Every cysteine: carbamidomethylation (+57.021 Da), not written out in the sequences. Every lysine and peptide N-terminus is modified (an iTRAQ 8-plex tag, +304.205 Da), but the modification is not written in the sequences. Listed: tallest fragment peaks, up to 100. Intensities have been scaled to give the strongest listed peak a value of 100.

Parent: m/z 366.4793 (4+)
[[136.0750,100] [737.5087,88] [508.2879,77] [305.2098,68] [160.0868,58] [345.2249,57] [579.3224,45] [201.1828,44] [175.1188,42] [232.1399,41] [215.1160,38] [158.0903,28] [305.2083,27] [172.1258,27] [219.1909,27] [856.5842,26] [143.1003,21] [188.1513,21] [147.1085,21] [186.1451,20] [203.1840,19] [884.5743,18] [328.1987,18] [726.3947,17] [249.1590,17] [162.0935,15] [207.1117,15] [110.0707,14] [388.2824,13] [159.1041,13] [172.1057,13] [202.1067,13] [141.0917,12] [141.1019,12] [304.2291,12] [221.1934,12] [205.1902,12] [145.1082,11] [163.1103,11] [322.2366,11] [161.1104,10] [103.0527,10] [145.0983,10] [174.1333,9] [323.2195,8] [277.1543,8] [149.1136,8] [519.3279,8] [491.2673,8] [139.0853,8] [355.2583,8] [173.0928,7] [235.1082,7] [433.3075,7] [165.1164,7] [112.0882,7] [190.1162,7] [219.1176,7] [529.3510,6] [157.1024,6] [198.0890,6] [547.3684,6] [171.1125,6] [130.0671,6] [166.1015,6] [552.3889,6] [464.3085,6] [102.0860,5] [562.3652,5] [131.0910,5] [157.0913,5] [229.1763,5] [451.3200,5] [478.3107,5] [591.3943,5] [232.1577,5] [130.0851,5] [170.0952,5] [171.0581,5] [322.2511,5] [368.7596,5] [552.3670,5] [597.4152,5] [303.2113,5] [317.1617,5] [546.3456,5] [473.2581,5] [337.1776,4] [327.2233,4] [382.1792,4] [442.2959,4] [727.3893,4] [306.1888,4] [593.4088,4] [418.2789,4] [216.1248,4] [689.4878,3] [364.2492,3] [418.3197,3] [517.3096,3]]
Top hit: KFAYLGR
Confidence in the match: almost certain
Chemical formula: C55[13C]14H111N17[15N]2O15
Mass error: -2.5 ppm
Intensity explained: 49%
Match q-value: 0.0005
Order not shown by the fragments: none
Marked peaks: 112.0882: immonium R-NH3, 136.0750: immonium Y, 158.0903: y(1)-NH3+, 171.1125: int(LG), 175.1188: y(1)+, 207.1117: int(AY-CO), 215.1160: y(2)-NH3+, 232.1399: y(2)+, 235.1082: int(AY), 249.1590: int(YL-CO), 277.1543: int(YL), 305.2098: tag ion, 328.1987: y(3)-NH3+, 345.2249: y(3)+, 478.3107: b(3)++, 491.2673: y(4)-NH3+, 508.2879: y(4)+, 579.3224: y(5)+, 726.3947: y(6)+, 737.5087: b(1)+, 856.5842: a(2)+, 884.5743: b(2)+

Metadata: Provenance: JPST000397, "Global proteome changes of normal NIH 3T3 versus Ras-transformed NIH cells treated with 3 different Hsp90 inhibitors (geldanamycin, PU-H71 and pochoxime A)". Organism of origin: Mus musculus. Proteins were cut into peptides with trypsin. Note that the instrument was TripleTOF 5600.